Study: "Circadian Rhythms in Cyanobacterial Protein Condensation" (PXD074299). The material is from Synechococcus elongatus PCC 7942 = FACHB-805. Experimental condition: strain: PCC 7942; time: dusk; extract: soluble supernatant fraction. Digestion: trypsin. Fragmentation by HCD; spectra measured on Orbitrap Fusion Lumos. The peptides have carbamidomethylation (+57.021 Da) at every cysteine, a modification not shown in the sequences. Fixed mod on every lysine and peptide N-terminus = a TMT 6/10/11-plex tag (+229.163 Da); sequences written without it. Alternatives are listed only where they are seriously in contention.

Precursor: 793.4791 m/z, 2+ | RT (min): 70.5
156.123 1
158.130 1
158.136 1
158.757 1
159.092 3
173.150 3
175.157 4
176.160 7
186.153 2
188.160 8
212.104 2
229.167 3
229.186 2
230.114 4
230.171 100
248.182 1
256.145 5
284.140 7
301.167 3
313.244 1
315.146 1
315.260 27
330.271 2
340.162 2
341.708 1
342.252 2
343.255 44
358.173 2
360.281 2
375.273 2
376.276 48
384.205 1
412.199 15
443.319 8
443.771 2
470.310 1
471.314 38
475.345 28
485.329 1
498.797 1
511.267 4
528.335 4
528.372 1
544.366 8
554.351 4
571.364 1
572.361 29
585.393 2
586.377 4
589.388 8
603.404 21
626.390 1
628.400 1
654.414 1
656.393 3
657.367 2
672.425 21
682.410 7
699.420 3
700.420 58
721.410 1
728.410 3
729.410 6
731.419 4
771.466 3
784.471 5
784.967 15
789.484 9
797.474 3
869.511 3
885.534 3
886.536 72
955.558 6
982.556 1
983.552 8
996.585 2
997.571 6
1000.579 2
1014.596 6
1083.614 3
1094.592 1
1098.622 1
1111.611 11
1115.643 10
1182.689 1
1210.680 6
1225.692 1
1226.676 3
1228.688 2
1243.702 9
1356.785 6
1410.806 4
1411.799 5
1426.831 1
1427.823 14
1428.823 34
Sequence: LQTQPWQVK
ID confidence: 0.99
Lower-ranked matches: nothing close
Modified residues: only the fixed ones | Chemical formula: C68[13C]8H122N16[15N]2O18 | Calculated monoisotopic mass: 1584.9394 Da | Mass error: +2.7 ppm | Protein: DNA topoisomerase 1 (topA, P34185) | Location: 262-270 | Taxon: Synechococcus elongatus | Stretches of unproven order: none
Fragment assignments: {"159.09": "Imm-W", "212.10": "internal QT-H2O", "230.11": "internal QT", "230.17": "intact tag", "256.15": "internal PW-CO", "284.14": "internal PW", "315.15": "internal WQ", "315.26": "a1", "340.16": "internal QTQ-H2O", "343.26": "b1", "358.17": "internal QTQ", "376.28": "y1", "412.20": "internal QPW", "443.32": "a2", "443.77": "y5++", "471.31": "b2", "475.35": "y2", "511.27": "internal PWQV", "544.37": "a3", "554.35": "b3-H2O", "572.36": "b3", "585.39": "y3-H2O", "586.38": "y3-NH3", "603.40": "y3", "672.43": "a4", "682.41": "b4-H2O", "700.42": "b4", "771.47": "y4-H2O", "784.47": "prec-H2O++", "784.97": "prec-NH3++", "789.48": "y4", "797.47": "b5", "869.51": "y5-NH3", "886.54": "y5", "955.56": "a6", "983.55": "b6", "997.57": "y6-NH3", "1014.60": "y6", "1083.61": "a7", "1094.59": "b7-NH3", "1098.62": "y7-NH3", "1111.61": "b7", "1115.64": "y7", "1182.69": "a8", "1210.68": "b8", "1225.69": "y8-H2O", "1226.68": "y8-NH3", "1243.70": "y8"}